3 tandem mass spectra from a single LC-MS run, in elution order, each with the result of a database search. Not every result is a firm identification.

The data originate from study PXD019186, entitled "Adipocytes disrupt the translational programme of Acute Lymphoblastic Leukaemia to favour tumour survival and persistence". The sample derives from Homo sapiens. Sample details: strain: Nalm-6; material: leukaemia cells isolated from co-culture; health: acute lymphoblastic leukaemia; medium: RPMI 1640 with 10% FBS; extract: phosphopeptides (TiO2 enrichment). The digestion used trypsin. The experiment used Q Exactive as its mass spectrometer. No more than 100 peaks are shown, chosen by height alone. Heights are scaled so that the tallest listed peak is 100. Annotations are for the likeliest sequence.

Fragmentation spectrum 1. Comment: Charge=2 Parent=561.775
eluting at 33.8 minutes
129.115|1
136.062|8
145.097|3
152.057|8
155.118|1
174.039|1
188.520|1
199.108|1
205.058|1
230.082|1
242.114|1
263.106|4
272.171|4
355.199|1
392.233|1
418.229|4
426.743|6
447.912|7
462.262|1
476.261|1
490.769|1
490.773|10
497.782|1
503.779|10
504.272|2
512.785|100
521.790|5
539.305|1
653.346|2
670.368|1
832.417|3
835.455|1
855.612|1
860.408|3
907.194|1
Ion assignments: 272.171 y2 | 670.368 y5 | 392.233 y6^2 | 539.305 y4-NH3 | 653.346 y5-NH3 | 426.743 y7-H3PO4^2 | 462.262 y8-H3PO4^2 | 242.114 b3-H3PO4 | 355.199 b4-H3PO4 | 145.097 a2 | 512.785 prec-H3PO4^2 | 129.115 R immonium
Putative IDs:
* TAS[Phospho]LNQRPR	fair, 80%
* T[Phospho]ASLNQRPR	speculative, 5%
Too few site-determining ions to place the modification firmly.

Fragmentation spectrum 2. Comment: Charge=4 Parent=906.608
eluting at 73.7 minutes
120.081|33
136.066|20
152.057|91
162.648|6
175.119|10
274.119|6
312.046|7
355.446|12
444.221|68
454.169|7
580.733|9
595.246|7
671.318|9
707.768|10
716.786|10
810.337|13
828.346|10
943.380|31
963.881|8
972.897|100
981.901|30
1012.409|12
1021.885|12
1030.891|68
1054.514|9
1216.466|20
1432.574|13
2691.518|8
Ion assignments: 175.119 y1 | 444.221 y4 | 1030.891 y19^2 | 454.169 b5 | 828.346 b9 | 943.380 b10 | 1216.466 b13 | 671.318 y7-H3PO4 | 981.901 y19-H3PO4^2 | 1021.885 y19-H2O^2 | 810.337 b9-H2O | 1012.409 b11-H2O | 1432.574 b15-H2O | 716.786 b15-H2O^2 | 595.246 int(PDTGSH) | 120.081 F immonium
Putative IDs:
* DSGHGSTSVDSEGFSIPDTGSHC[Carbamidomethyl]SSEYAASS[Phospho]PGDR	tentative, 45%
* DSGHGSTSVDSEGFSIPDTGSHC[Carbamidomethyl]SSEYAAS[Phospho]SPGDR	speculative, 15%
* something else	tentative, 40%
Too few site-determining ions to place the modification firmly.

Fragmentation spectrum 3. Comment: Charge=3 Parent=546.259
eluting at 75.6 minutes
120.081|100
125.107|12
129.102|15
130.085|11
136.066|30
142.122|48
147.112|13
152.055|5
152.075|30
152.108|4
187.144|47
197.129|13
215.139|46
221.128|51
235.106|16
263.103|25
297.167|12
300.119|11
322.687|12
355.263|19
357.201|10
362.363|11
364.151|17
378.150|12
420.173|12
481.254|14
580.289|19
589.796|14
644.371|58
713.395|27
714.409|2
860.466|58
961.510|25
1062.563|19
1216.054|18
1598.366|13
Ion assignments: 147.112 y1 | 644.371 y6 | 322.687 y6^2 | 215.139 b2 | 129.102 y1-H2O | 130.085 y1-NH3 | 713.395 y7-H3PO4 | 357.201 y7-H3PO4^2 | 860.466 y8-H3PO4 | 961.510 y9-H3PO4 | 481.254 y9-H3PO4^2 | 1062.563 y10-H3PO4 | 197.129 b2-H2O | 187.144 a2 | 235.106 int(FD-CO) | 263.103 int(FD) | 364.151 int(TFD) | 120.081 F immonium
Putative IDs:
* LTFDTTFS[Phospho]PNTGKK	firm, 99%
Matched intensity: 62%